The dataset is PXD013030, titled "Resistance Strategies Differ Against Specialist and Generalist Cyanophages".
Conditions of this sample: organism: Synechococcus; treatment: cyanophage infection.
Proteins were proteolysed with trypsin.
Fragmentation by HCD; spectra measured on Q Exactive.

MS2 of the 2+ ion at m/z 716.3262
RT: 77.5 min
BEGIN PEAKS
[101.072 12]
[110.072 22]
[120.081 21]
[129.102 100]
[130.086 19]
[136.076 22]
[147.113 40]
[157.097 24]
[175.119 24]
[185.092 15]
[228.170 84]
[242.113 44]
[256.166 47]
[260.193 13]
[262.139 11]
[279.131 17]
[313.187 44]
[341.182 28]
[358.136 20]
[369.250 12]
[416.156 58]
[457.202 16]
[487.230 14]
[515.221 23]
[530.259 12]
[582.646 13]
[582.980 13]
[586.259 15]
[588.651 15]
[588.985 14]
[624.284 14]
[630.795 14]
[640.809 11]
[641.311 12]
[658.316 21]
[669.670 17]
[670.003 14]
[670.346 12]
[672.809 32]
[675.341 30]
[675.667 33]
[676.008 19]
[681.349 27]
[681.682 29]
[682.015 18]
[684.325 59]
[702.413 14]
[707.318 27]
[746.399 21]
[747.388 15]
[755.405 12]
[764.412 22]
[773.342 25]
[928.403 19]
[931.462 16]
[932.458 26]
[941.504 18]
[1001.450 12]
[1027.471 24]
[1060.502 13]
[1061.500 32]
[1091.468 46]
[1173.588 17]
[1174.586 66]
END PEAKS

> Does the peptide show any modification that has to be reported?
Yes, the peptide has oxidation on M10.

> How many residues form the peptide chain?
Length: 12 residues.

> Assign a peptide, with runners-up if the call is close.
SPGVYFKDEM(ox)DK
Estimated confidence: high, 99%

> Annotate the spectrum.
| m/z | ion |
|---|---|
| 129.102 | y1-18 |
| 684.325 | precursor-64^2 |
| 1091.468 | y8 |
| 242.113 | b3 |
| 313.187 | a4 |
| 147.113 | y1 |
| 672.809 | y11^2 |
| 341.182 | b4 |
| 707.318 | precursor-18^2 |
| 1027.471 | y8-64 |
| 157.097 | a2 |
| 136.076 | immonium Y |
| 120.081 | immonium F |
| 130.086 | y1-17 |
| 928.403 | y7 |
| 185.092 | b2 |
| 624.284 | y10^2 |
| 641.311 | y11-64^2 isotope |
| 640.809 | y11-64^2 |
| 262.139 | y2 |

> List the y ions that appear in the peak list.
y1, y2, y7, y8, y10 and y11.